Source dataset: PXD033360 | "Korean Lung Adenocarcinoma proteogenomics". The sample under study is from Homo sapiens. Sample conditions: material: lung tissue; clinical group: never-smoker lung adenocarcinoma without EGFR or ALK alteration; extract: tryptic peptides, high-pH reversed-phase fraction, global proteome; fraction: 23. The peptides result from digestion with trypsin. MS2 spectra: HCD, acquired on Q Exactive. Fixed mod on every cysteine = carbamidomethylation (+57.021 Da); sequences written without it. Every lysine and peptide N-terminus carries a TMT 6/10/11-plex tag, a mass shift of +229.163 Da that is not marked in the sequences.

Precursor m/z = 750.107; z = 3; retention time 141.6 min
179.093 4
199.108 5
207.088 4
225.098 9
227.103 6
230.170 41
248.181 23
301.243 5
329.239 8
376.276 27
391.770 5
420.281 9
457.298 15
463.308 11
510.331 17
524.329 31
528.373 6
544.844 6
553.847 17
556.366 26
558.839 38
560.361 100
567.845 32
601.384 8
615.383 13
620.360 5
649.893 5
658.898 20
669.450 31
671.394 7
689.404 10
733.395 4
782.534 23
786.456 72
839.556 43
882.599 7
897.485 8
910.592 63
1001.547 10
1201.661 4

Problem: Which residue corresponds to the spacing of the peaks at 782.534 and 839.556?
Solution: The spacing comes out at 57.022. That corresponds to glycine (G), residue mass 57.021.

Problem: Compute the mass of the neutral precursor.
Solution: The m/z less the proton mass (1.00728), all multiplied by 3, is 2247.299 Da.

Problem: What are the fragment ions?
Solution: 376.276 -> y1, 463.308 -> y2, 560.361 -> y3, 689.404 -> y4, 786.456 -> y5, 1001.547 -> y7, 1201.661 -> y9, 329.239 -> b1, 457.298 -> b2, 556.366 -> b3, 669.450 -> b4, 782.534 -> b5, 839.556 -> b6, 910.592 -> b7, 524.329 -> b8²⁺, 567.845 -> b9²⁺, 671.394 -> y4-H2O, 897.485 -> y6-NH3, 558.839 -> b9-H2O²⁺, 615.383 -> b10-H2O²⁺, 658.898 -> b11-H2O²⁺, 301.243 -> a1, 528.373 -> a3, 882.599 -> a7, 199.108 -> internal PE-CO, 207.088 -> internal HS-H2O, 225.098 -> internal HS, 227.103 -> internal PE, 230.170 -> cleaved tag

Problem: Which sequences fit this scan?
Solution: VQVLLGAHSLSQPEPSK (prob. 0.99)

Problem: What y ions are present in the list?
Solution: y1, y2, y3, y4, y5, y7 and y9.

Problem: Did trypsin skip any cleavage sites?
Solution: No site was missed.

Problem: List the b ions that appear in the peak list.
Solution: b1, b2, b3, b4, b5, b6, b7, b8 and b9.